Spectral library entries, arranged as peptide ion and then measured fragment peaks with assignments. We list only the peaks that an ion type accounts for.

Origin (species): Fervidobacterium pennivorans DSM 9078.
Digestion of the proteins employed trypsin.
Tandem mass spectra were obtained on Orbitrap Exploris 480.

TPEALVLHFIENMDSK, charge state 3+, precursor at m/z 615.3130
	120.081|9128 "immonium F"
	129.102|6265 "y1-H2O+"
	130.086|1759 "y1-NH3+"
	147.113|3483 "y1+"
	171.113|5149 "a2+"
	185.129|1141 "internal-AL"
	199.108|7391 "b2+"
	201.087|1332 "internal-EA"
	216.134|1199 "y2-H2O+"
	227.102|4088 "internal-PE"
	234.145|10000 "y2+"
	251.150|1036 "internal-LH"
	284.195|1343 "internal-ALV"
	298.140|3045 "internal-PEA"
	314.171|2142 "internal-EAL"
	328.148|1443 "b3+"
	349.172|1771 "y3+"
	398.218|1056 "internal-LHF"
	399.185|893 "b4+"
	411.222|1420 "internal-PEAL"
	413.241|1175 "internal-EALV"
	431.244|2240 "b8++"
	480.211|837 "y4+"
	510.291|1096 "internal-PEALV"
	512.273|1309 "b5+"
	560.758|2829 "y9++"
	581.631|2373 "y15+++"
	581.963|4531 "y15+++ M+1"
	594.250|1356 "y5+"
	611.349|917 "b6+"
	617.303|834 "y10++"
	623.379|1537 "internal-PEALVL"
	666.835|826 "y11++"
	723.305|2858 "y6+"
	758.891|2812 "y13++"
	823.412|1825 "y14++"
	823.918|2887 "y14++ M+1"
	836.379|5214 "y7+"
	983.447|6668 "y8+"
	1120.504|3997 "y9+"
	1233.584|2129 "y10+"
Estimated confidence: near certain, 99%

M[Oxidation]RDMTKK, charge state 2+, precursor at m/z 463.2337
	129.102|10000 "y1-H2O+"
	130.086|3882 "y1-NH3+"
	147.113|5103 "y1+"
	257.198|192 "y2-H2O+"
	275.208|705 "y2+"
	317.130|481 "b5-H2O++"
	355.175|461 "b3-CH4SO+"
	376.257|167 "y3+"
	419.173|405 "b3+"
	431.234|4465 "p-CH4SO++"
	454.228|745 "p-H2O++"
	486.214|238 "b4-CH4SO+"
	507.296|170 "y4+"
	550.216|527 "b4+"
	587.258|956 "b5-CH4SO+"
	623.268|494 "a5+"
	633.247|477 "b5-H2O+"
	651.256|1639 "b5+"
	715.355|4717 "b6-CH4SO+"
	779.351|1433 "b6+"
Estimated confidence: very likely, 85%
Could also be: MRDM[Oxidation]TKK (long shot, 5%)